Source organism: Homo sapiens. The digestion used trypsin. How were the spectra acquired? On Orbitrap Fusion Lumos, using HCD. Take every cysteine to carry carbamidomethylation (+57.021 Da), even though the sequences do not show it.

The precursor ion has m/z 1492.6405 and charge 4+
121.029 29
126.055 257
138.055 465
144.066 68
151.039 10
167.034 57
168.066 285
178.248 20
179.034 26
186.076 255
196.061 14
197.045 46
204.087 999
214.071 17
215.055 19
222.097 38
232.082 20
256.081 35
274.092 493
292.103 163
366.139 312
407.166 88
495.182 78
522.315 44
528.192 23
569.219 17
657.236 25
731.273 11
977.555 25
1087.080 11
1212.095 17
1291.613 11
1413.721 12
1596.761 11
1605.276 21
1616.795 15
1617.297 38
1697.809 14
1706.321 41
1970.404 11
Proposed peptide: no peptide assigned
Precursor neutral mass: 5966.533 Da